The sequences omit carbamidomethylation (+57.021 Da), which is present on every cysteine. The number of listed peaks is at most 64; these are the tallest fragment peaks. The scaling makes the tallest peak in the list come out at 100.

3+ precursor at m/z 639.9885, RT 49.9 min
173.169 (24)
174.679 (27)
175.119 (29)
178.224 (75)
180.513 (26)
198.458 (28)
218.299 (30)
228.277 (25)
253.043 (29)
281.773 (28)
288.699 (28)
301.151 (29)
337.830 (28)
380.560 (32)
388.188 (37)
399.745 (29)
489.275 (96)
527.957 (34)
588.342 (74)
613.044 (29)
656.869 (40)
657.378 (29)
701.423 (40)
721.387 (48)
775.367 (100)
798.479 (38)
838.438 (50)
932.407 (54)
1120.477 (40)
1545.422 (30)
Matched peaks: y1 at 175.119, y5 at 489.275, y6 at 588.342, y7 at 701.423, y8 at 798.479, y8 2+ at 399.745, b10 at 932.407, b12 at 1120.477
What it could be: {"IGAGTSCGLDMGPLVTAAAR": 0.90}
Mods: only the fixed ones
Calculated monoisotopic mass: 1916.9448 Da
Matched intensity: 33%
Bond coverage: 6 of 19
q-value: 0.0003
Observed mass: 1916.944 Da
Residues the ladder does not order: I1-D10, M11-G12, T16-A19

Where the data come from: Digested with trypsin. Mass spectrometer: Orbitrap Fusion Lumos. Fragmentation method: HCD.